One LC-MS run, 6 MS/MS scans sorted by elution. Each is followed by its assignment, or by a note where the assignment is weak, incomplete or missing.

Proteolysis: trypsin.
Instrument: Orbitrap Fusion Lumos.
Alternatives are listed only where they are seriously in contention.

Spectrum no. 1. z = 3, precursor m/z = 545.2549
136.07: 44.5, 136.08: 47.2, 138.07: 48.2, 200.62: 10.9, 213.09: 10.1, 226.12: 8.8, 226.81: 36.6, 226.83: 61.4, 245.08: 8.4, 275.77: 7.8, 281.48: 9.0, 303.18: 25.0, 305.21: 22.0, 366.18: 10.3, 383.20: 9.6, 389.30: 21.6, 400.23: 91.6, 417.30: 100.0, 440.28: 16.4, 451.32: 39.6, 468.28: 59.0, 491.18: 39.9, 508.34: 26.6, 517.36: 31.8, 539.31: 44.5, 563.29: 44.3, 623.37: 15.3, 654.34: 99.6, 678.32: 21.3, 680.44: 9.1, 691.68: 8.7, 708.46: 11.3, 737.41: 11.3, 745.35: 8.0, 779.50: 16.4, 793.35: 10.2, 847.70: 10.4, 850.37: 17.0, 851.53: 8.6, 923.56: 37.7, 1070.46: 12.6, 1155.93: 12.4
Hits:
  [TMTpro]-YADEGDDYPQR via the M+1 peak [99%]
Theoretical neutral mass: 1631.7388 Da
Annotated peaks:
136.07: 44.5 unknown, 136.08: 47.2 imm(Y), 138.07: 48.2 unknown, 200.62: 10.9 y3++, 213.09: 10.1 unknown, 226.12: 8.8 int PQ, 226.81: 36.6 unknown, 226.83: 61.4 unknown, 245.08: 8.4 int DE, 275.77: 7.8 unknown, 281.48: 9.0 unknown, 303.18: 25.0 y2, 305.21: 22.0 tag ion, 366.18: 10.3 unknown, 383.20: 9.6 y3-NH3, 389.30: 21.6 unknown, 400.23: 91.6 y3, 417.30: 100.0 unknown, 440.28: 16.4 a1, 451.32: 39.6 unknown, 468.28: 59.0 b1, 491.18: 39.9 int DDYP, 508.34: 26.6 unknown, 517.36: 31.8 unknown, 539.31: 44.5 b2, 563.29: 44.3 y4, 623.37: 15.3 unknown, 654.34: 99.6 b3, 678.32: 21.3 y5, 680.44: 9.1 unknown, 691.68: 8.7 unknown, 708.46: 11.3 unknown, 737.41: 11.3 unknown, 745.35: 8.0 unknown, 779.50: 16.4 unknown, 793.35: 10.2 y6, 847.70: 10.4 unknown, 850.37: 17.0 y7, 851.53: 8.6 unknown, 923.56: 37.7 unknown, 1070.46: 12.6 b7, 1155.93: 12.4 unknown

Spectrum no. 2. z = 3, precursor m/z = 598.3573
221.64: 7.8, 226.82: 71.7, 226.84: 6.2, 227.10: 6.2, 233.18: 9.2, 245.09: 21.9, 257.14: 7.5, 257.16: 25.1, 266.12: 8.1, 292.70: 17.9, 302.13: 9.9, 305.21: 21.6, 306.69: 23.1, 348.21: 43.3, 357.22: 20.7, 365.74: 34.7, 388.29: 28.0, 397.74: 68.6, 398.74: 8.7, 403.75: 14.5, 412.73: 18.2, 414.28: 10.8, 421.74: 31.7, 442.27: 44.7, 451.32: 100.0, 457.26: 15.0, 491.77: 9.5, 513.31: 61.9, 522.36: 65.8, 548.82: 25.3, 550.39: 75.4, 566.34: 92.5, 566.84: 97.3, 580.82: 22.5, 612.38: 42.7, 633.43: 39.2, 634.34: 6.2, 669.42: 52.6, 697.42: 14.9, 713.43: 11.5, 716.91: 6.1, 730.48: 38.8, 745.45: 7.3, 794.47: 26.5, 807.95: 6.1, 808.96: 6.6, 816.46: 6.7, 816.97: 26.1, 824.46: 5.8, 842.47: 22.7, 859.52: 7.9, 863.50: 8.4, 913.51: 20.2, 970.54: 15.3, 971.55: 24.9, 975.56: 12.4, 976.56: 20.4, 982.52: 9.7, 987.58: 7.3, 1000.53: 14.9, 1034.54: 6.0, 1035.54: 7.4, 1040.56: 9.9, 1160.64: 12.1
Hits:
  VTK[TMTpro]PEAGHFAK[TMTpro] [99%]
Theoretical neutral mass: 1792.0492 Da
Error: +0.5 ppm
Annotated peaks:
221.64: 7.8 unknown, 226.82: 71.7 unknown, 226.84: 6.2 unknown, 227.10: 6.2 unknown, 233.18: 9.2 unknown, 245.09: 21.9 unknown, 257.14: 7.5 unknown, 257.16: 25.1 unknown, 266.12: 8.1 int AGH, 292.70: 17.9 unknown, 302.13: 9.9 unknown, 305.21: 21.6 tag ion, 306.69: 23.1 unknown, 348.21: 43.3 unknown, 357.22: 20.7 unknown, 365.74: 34.7 b4++, 388.29: 28.0 unknown, 397.74: 68.6 unknown, 398.74: 8.7 unknown, 403.75: 14.5 y4++, 412.73: 18.2 unknown, 414.28: 10.8 unknown, 421.74: 31.7 unknown, 442.27: 44.7 unknown, 451.32: 100.0 y1, 457.26: 15.0 unknown, 491.77: 9.5 unknown, 513.31: 61.9 unknown, 522.36: 65.8 y2, 548.82: 25.3 unknown, 550.39: 75.4 unknown, 566.34: 92.5 unknown, 566.84: 97.3 unknown, 580.82: 22.5 y8++, 612.38: 42.7 unknown, 633.43: 39.2 b3, 634.34: 6.2 unknown, 669.42: 52.6 y3, 697.42: 14.9 unknown, 713.43: 11.5 unknown, 716.91: 6.1 unknown, 730.48: 38.8 b4, 745.45: 7.3 unknown, 794.47: 26.5 unknown, 807.95: 6.1 unknown, 808.96: 6.6 unknown, 816.46: 6.7 unknown, 816.97: 26.1 unknown, 824.46: 5.8 unknown, 842.47: 22.7 unknown, 859.52: 7.9 b5, 863.50: 8.4 y5, 913.51: 20.2 unknown, 970.54: 15.3 b7-NH3, 971.55: 24.9 unknown, 975.56: 12.4 unknown, 976.56: 20.4 unknown, 982.52: 9.7 unknown, 987.58: 7.3 b7, 1000.53: 14.9 unknown, 1034.54: 6.0 unknown, 1035.54: 7.4 unknown, 1040.56: 9.9 unknown, 1160.64: 12.1 y8

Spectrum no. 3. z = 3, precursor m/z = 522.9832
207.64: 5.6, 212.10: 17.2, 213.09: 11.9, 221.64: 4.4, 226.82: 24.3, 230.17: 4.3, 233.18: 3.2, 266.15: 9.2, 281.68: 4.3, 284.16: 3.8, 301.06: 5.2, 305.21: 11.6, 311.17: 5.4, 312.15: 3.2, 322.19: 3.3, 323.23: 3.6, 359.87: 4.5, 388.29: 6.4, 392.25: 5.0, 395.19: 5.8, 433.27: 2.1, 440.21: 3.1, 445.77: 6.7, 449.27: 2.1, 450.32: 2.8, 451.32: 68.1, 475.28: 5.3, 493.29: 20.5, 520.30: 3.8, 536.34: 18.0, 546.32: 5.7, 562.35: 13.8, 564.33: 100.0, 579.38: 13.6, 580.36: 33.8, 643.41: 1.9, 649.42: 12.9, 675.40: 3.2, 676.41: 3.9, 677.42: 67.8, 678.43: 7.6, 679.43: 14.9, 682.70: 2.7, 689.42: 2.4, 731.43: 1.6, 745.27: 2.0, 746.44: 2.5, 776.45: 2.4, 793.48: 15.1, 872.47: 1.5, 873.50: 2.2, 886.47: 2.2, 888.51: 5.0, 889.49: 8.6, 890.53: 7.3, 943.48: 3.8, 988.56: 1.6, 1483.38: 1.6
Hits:
  [TMTpro]-STALPNVQ[Deamidated]K[TMTpro] [85%]
  [TMTpro]-STALPN[Deamidated]VQK[TMTpro] [10%]
Positional isomers that this scan does not fully resolve.
Theoretical neutral mass: 1565.9274 Da
Error: +0.2 ppm
Annotated peaks for the leading candidate:
207.64: 5.6 unknown, 212.10: 17.2 int PN, 213.09: 11.9 unknown, 221.64: 4.4 unknown, 226.82: 24.3 unknown, 230.17: 4.3 unknown, 233.18: 3.2 unknown, 266.15: 9.2 unknown, 281.68: 4.3 unknown, 284.16: 3.8 unknown, 301.06: 5.2 unknown, 305.21: 11.6 tag ion, 311.17: 5.4 int PNV, 312.15: 3.2 unknown, 322.19: 3.3 unknown, 323.23: 3.6 unknown, 359.87: 4.5 unknown, 388.29: 6.4 unknown, 392.25: 5.0 b1, 395.19: 5.8 unknown, 433.27: 2.1 unknown, 440.21: 3.1 int PNVQ[Deamidated], 445.77: 6.7 y5++, 449.27: 2.1 unknown, 450.32: 2.8 unknown, 451.32: 68.1 y1, 475.28: 5.3 b2-H2O, 493.29: 20.5 b2, 520.30: 3.8 unknown, 536.34: 18.0 a3, 546.32: 5.7 b3-H2O, 562.35: 13.8 y2-H2O, 564.33: 100.0 b3, 579.38: 13.6 unknown, 580.36: 33.8 y2, 643.41: 1.9 unknown, 649.42: 12.9 a4, 675.40: 3.2 unknown, 676.41: 3.9 unknown, 677.42: 67.8 b4, 678.43: 7.6 unknown, 679.43: 14.9 y3, 682.70: 2.7 unknown, 689.42: 2.4 unknown, 731.43: 1.6 unknown, 745.27: 2.0 unknown, 746.44: 2.5 unknown, 776.45: 2.4 y4-NH3, 793.48: 15.1 y4, 872.47: 1.5 unknown, 873.50: 2.2 y5-NH3, 886.47: 2.2 unknown, 888.51: 5.0 b6, 889.49: 8.6 unknown, 890.53: 7.3 y5, 943.48: 3.8 unknown, 988.56: 1.6 unknown, 1483.38: 1.6 unknown

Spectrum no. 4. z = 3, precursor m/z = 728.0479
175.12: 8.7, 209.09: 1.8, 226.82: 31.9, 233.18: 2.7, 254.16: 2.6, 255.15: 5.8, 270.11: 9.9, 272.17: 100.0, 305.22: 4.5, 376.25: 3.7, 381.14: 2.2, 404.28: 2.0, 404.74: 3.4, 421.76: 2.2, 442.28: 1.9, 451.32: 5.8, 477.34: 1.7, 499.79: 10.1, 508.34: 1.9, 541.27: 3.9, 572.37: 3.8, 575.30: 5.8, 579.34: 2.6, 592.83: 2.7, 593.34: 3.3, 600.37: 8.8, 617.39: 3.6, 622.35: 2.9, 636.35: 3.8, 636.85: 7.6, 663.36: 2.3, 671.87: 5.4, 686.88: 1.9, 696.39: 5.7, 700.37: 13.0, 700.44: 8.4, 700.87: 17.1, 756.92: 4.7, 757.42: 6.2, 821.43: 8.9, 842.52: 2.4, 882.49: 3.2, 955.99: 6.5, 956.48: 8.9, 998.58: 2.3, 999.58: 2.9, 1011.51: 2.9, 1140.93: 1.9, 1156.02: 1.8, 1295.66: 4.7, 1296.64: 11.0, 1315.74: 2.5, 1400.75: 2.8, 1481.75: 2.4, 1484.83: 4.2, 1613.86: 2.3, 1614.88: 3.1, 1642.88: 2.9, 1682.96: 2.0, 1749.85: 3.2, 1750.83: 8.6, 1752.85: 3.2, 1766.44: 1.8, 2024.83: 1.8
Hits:
  [TMTpro]-RAD[Dehydrated]QIQWSAGIEPGDPR [85%]
Theoretical neutral mass: 2181.1252 Da
Error: -1.5 ppm
Annotated peaks:
175.12: 8.7 y1, 209.09: 1.8 unknown, 226.82: 31.9 unknown, 233.18: 2.7 unknown, 254.16: 2.6 y2-H2O, 255.15: 5.8 y2-NH3, 270.11: 9.9 int PGD, 272.17: 100.0 y2, 305.22: 4.5 tag ion, 376.25: 3.7 unknown, 381.14: 2.2 unknown, 404.28: 2.0 unknown, 404.74: 3.4 unknown, 421.76: 2.2 unknown, 442.28: 1.9 unknown, 451.32: 5.8 unknown, 477.34: 1.7 unknown, 499.79: 10.1 b6++, 508.34: 1.9 unknown, 541.27: 3.9 y5, 572.37: 3.8 unknown, 575.30: 5.8 unknown, 579.34: 2.6 unknown, 592.83: 2.7 b7++, 593.34: 3.3 b7++ M+1, 600.37: 8.8 unknown, 617.39: 3.6 unknown, 622.35: 2.9 unknown, 636.35: 3.8 b8++, 636.85: 7.6 unknown, 663.36: 2.3 b9-NH3++, 671.87: 5.4 b9++, 686.88: 1.9 unknown, 696.39: 5.7 unknown, 700.37: 13.0 b10++, 700.44: 8.4 unknown, 700.87: 17.1 b10++ M+1, 756.92: 4.7 b11++, 757.42: 6.2 b4, 821.43: 8.9 b12++, 842.52: 2.4 unknown, 882.49: 3.2 unknown, 955.99: 6.5 b15++, 956.48: 8.9 unknown, 998.58: 2.3 b6, 999.58: 2.9 b6 M+1, 1011.51: 2.9 unknown, 1140.93: 1.9 unknown, 1156.02: 1.8 unknown, 1295.66: 4.7 unknown, 1296.64: 11.0 unknown, 1315.74: 2.5 unknown, 1400.75: 2.8 unknown, 1481.75: 2.4 unknown, 1484.83: 4.2 unknown, 1613.86: 2.3 unknown, 1614.88: 3.1 unknown, 1642.88: 2.9 unknown, 1682.96: 2.0 unknown, 1749.85: 3.2 unknown, 1750.83: 8.6 unknown, 1752.85: 3.2 unknown, 1766.44: 1.8 unknown, 2024.83: 1.8 unknown

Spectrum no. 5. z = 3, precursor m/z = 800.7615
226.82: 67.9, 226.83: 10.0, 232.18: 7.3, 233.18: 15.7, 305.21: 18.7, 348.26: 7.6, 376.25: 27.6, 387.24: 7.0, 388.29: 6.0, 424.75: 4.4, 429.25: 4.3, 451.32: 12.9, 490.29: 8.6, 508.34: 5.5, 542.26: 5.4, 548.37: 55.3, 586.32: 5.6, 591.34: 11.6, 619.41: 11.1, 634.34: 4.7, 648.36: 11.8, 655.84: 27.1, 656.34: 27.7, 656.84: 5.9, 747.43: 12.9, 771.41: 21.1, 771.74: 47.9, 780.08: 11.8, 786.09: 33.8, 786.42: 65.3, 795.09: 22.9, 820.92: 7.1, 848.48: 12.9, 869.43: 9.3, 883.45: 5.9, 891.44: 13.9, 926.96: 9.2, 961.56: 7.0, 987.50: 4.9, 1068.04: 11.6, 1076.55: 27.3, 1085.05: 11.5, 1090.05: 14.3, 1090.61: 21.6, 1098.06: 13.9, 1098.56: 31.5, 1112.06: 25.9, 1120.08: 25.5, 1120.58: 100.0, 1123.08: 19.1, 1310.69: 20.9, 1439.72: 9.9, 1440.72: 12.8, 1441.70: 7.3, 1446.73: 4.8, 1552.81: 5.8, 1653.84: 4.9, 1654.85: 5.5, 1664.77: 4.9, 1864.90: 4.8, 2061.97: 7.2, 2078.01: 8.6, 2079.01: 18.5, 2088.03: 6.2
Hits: unknown

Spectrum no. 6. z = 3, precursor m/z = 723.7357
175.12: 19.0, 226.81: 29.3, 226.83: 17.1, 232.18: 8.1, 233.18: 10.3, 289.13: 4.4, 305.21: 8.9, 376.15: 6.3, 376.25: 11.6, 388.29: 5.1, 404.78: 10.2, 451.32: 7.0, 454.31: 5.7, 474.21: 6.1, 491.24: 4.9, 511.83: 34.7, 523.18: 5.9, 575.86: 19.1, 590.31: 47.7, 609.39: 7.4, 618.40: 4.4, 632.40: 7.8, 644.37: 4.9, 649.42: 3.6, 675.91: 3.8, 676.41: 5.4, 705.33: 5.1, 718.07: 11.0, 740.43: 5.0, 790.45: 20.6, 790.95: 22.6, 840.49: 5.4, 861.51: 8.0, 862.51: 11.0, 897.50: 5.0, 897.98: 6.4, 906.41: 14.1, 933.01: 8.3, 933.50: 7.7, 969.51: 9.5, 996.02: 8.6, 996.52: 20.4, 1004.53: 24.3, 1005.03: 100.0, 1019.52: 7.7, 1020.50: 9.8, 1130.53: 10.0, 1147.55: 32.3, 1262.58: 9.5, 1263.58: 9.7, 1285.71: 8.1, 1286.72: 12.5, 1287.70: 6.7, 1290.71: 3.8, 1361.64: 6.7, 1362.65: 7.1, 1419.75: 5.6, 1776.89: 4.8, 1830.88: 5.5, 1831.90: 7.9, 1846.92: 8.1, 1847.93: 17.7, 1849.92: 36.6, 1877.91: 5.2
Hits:
  [TMTpro]-AK[TMTpro]VDQLSNDVNAMR [99%]
Theoretical neutral mass: 2168.1869 Da
Error: -0.7 ppm
Annotated peaks:
175.12: 19.0 y1, 226.81: 29.3 unknown, 226.83: 17.1 unknown, 232.18: 8.1 unknown, 233.18: 10.3 unknown, 289.13: 4.4 y2-NH3, 305.21: 8.9 tag ion, 376.15: 6.3 unknown, 376.25: 11.6 b1, 388.29: 5.1 unknown, 404.78: 10.2 b2++, 451.32: 7.0 unknown, 454.31: 5.7 b3++, 474.21: 6.1 y4-NH3, 491.24: 4.9 y4, 511.83: 34.7 b4++, 523.18: 5.9 unknown, 575.86: 19.1 b5++, 590.31: 47.7 y5, 609.39: 7.4 unknown, 618.40: 4.4 unknown, 632.40: 7.8 b6++, 644.37: 4.9 unknown, 649.42: 3.6 unknown, 675.91: 3.8 b7++, 676.41: 5.4 b7++ M+1, 705.33: 5.1 y6, 718.07: 11.0 precursor-NH3+++, 740.43: 5.0 unknown, 790.45: 20.6 b9++, 790.95: 22.6 b9++ M+1, 840.49: 5.4 unknown, 861.51: 8.0 unknown, 862.51: 11.0 unknown, 897.50: 5.0 unknown, 897.98: 6.4 unknown, 906.41: 14.1 y8, 933.01: 8.3 unknown, 933.50: 7.7 unknown, 969.51: 9.5 unknown, 996.02: 8.6 unknown, 996.52: 20.4 unknown, 1004.53: 24.3 unknown, 1005.03: 100.0 unknown, 1019.52: 7.7 unknown, 1020.50: 9.8 unknown, 1130.53: 10.0 y10-NH3, 1147.55: 32.3 y10, 1262.58: 9.5 y11, 1263.58: 9.7 y11 M+1, 1285.71: 8.1 unknown, 1286.72: 12.5 unknown, 1287.70: 6.7 unknown, 1290.71: 3.8 unknown, 1361.64: 6.7 y12, 1362.65: 7.1 y12 M+1, 1419.75: 5.6 unknown, 1776.89: 4.8 unknown, 1830.88: 5.5 unknown, 1831.90: 7.9 unknown, 1846.92: 8.1 unknown, 1847.93: 17.7 unknown, 1849.92: 36.6 unknown, 1877.91: 5.2 unknown